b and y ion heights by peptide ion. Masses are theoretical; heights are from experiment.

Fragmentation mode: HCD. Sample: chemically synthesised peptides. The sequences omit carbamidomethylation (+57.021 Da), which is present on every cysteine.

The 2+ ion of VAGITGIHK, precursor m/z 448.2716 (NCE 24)
147.113 0.050 (y1)
171.113 0.390 (b2)
228.134 0.140 (b3)
284.172 0.080 (y2)
334.708 0.010 (y6²⁺)
341.218 0.050 (b4)
363.219 0.230 (y7²⁺)
397.256 0.010 (y3)
398.737 0.330 (y8²⁺)
442.266 0.010 (b5)
454.277 0.090 (y4)
555.325 0.410 (y5)
668.409 0.060 (y6)
725.430 1.000 (y7)
749.430 0.040 (b8)
796.468 0.400 (y8)

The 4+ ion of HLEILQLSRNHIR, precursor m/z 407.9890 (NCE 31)
175.119 0.550 (y1)
251.150 0.490 (b2)
288.203 0.120 (y2)
364.217 0.080 (b9³⁺)
380.193 0.600 (b3)
391.723 0.290 (y6²⁺)
425.262 0.090 (y3)
448.265 0.870 (y7²⁺)
493.277 0.820 (b4)
512.294 1.000 (y8²⁺)
539.305 0.100 (y4)
568.836 0.170 (y9²⁺)
606.361 0.110 (b5)

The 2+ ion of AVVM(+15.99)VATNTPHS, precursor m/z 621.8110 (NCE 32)
171.113 0.570 (b2)
243.109 0.210 (y2)
270.181 0.440 (b3)
340.162 0.930 (y3)
417.217 0.530 (b4)
441.209 0.140 (y4)
487.224 0.170 (y9²⁺)
516.285 0.120 (b5)
536.758 0.130 (y10²⁺)
555.252 0.170 (y5)
587.322 0.040 (b6)
656.300 0.490 (y6)
727.337 1.000 (y7)
826.405 0.900 (y8)
973.441 0.330 (y9)
1072.509 0.130 (y10)

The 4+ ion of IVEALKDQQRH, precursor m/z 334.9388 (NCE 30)
156.077 0.470 (y1)
213.160 0.080 (b2)
284.651 0.030 (y4²⁺)
308.839 0.040 (y7³⁺)
312.178 0.120 (y2)
332.518 0.040 (y8³⁺)
342.165 0.070 (y5²⁺)
406.212 0.830 (y6²⁺)
440.236 0.140 (y3)
462.754 0.460 (y7²⁺)
498.273 0.780 (y8²⁺)
562.794 0.720 (y9²⁺)
568.295 0.440 (y4)
683.322 1.000 (y5)
811.417 0.420 (y6)
924.501 0.060 (y7)

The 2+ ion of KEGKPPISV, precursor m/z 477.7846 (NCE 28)
118.086 0.080 (y1)
205.118 0.420 (y2)
258.145 0.070 (b2)
270.661 0.020 (b5²⁺)
315.166 0.040 (b3)
319.187 0.180 (b6²⁺)
375.729 0.550 (b7²⁺)
415.255 0.050 (y4)
419.245 0.110 (b8²⁺)
443.261 0.200 (b4)
512.308 1.000 (y5)
540.314 0.050 (b5)
637.367 0.030 (b6)
697.424 0.740 (y7)
750.451 0.300 (b7)
826.467 0.960 (y8)
837.483 0.050 (b8)

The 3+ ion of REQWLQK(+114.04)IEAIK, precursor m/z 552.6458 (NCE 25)
147.113 0.290 (y1)
260.197 0.090 (y2)
286.151 0.040 (b2)
300.648 0.180 (b4²⁺)
331.234 0.170 (y3)
357.190 0.200 (b5²⁺)
408.253 0.160 (y6²⁺)
414.210 0.250 (b3)
421.219 0.050 (b6²⁺)
460.277 0.280 (y4)
472.282 0.190 (y7²⁺)
528.824 0.150 (y8²⁺)
542.288 0.270 (b7²⁺)
573.361 0.530 (y5)
598.830 0.060 (b8²⁺)
600.289 1.000 (b4)
621.864 0.040 (y9²⁺)
663.352 0.110 (b9²⁺)
698.870 0.200 (b10²⁺)
713.373 0.740 (b5)
755.412 0.240 (b11²⁺)
815.499 0.660 (y6)
841.432 0.450 (b6)
943.557 0.640 (y7)
1056.641 0.060 (y8)
1083.569 0.030 (b7)

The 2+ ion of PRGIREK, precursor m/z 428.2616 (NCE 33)
147.113 0.300 (y1)
254.161 0.490 (b2)
276.155 0.060 (y2)
290.688 0.520 (b5²⁺)
311.183 0.050 (b3)
355.209 0.520 (b6²⁺)
379.735 0.190 (y6²⁺)
424.267 0.140 (b4)
432.257 0.070 (y3)
602.362 1.000 (y5)
709.410 0.060 (b6)

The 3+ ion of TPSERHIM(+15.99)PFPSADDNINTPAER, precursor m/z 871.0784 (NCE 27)
175.119 0.050 (y1)
472.251 0.180 (y4)
484.735 0.510 (b8²⁺)
533.261 0.100 (b9²⁺)
573.299 0.080 (y5)
606.795 1.000 (b10²⁺)
687.342 0.210 (y6)
698.838 0.060 (b12²⁺)
700.326 0.440 (y13²⁺)
708.342 0.090 (b6)
734.356 0.090 (b13²⁺)
791.870 0.120 (b14²⁺)
800.426 0.090 (y7)
821.426 0.190 (b7)
822.387 0.370 (y15²⁺)
849.383 0.170 (b15²⁺)
895.904 0.120 (y16²⁺)
906.404 0.090 (b16²⁺)
914.469 0.170 (y8)
962.947 0.150 (b17²⁺)
968.462 0.340 (b8)
1019.968 0.060 (b18²⁺)
1029.496 0.140 (y9)
1144.523 0.120 (y10)
1207.064 0.070 (y21²⁺)
1212.583 0.170 (b10)
1215.560 0.100 (y11)
1302.592 0.080 (y12)
1399.645 0.880 (y13)
1643.766 0.120 (y15)